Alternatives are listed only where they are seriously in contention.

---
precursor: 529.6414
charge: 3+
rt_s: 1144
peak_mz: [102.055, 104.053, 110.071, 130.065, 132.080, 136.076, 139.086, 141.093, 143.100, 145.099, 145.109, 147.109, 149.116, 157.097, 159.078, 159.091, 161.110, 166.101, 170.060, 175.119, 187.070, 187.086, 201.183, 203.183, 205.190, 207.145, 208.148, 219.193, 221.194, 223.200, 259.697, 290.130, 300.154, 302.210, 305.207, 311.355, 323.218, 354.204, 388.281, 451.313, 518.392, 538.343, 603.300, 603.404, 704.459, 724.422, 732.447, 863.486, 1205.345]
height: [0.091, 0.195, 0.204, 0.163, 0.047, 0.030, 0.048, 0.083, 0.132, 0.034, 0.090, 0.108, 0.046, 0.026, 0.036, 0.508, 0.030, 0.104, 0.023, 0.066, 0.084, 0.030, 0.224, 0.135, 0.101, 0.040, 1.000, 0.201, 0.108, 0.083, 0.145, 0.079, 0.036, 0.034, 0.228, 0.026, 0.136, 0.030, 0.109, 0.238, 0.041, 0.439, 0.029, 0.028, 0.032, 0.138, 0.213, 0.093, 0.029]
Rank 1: K[iTRAQ8plex]LGEMWSK[iTRAQ8plex] (confidence 0.50); [iTRAQ8plex]-KLGEMWSK[iTRAQ8plex] (confidence 0.20)
The peaks do not settle the modification site.
Annotated peaks, taking the likeliest candidate: 159.091: imm. W, 538.343: y2, 451.313: y1, 305.207: cleaved tag, 732.447: b4, 104.053: imm. M, 724.422: y3, 863.486: b5, 102.055: imm. E, 518.392: a2, 300.154: int. LGE, 302.210: b3(2+), 354.204: y3-NH3(2+), 603.404: b3

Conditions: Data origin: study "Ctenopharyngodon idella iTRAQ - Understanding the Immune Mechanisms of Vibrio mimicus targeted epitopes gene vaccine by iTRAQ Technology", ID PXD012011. Derived from Ctenopharyngodon idella. The protein sample was treated with trypsin for digestion. Recorded on Q Exactive.